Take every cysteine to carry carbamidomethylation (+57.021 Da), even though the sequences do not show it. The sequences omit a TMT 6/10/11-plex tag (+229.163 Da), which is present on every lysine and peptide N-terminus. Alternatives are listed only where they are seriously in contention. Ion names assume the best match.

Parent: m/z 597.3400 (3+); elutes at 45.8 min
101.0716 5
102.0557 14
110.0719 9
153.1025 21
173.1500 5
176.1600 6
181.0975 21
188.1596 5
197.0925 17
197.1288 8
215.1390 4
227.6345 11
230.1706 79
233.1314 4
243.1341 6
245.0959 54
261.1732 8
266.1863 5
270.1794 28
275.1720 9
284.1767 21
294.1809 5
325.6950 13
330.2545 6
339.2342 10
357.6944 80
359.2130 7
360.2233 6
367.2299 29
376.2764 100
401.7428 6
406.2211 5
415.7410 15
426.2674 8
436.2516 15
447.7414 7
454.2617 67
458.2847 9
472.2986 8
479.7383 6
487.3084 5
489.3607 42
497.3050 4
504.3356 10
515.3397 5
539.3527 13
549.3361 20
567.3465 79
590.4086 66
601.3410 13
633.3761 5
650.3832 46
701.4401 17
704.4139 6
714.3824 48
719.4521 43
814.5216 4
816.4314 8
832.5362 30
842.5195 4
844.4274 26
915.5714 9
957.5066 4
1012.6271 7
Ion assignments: {"y1": 376.2764, "b4^2+": 357.6944, "b3": 567.3465, "intact tag": 230.1706, "b2": 454.2617, "y3": 590.4086, "int. M[Oxidation]P": 245.0959, "b4": 714.3824, "b4-CH4SO": 650.3832, "y4": 719.4521, "y2": 489.3607, "y5": 832.5362, "b1": 367.2299, "b3^2+": 284.1767, "b3-H2O": 549.3361, "y4-H2O": 701.4401, "b2-H2O": 436.2516, "imm(E)": 102.0557, "a3": 539.3527, "b2^2+": 227.6345, "a1": 339.2342, "y6-CH4SO": 915.5714, "b3-H2O^2+": 275.1720, "imm(H)": 110.0719, "a2": 426.2674, "int. TL-H2O": 197.1288, "y7-CH4SO": 1012.6271, "b6^2+": 479.7383, "int. LE": 243.1341, "b5^2+": 406.2211, "y5-H2O": 814.5216, "int. TL": 215.1390}
Proposed peptides:
1. HSLM[Oxidation]PM[Oxidation]LETLK (0.99)
PTMs: oxidation on M4 and oxidation on M6 | Elemental formula: C73[13C]8H138N16[15N]2O22S2 | Theoretical neutral mass: 1788.9884 Da | Precursor mass error: +5.5 ppm | Explained intensity: 76% | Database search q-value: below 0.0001 | Organism: Mus musculus | Order taken from the database: none

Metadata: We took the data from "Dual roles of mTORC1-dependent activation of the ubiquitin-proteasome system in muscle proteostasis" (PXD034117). Taxonomy: Mus musculus. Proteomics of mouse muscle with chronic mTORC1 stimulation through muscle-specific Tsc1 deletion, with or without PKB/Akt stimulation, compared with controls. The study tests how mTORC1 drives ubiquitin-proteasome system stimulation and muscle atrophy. Conditions of this sample: material: skeletal muscle. Digestion was done with trypsin. Mass spectrometer used: Q Exactive HF.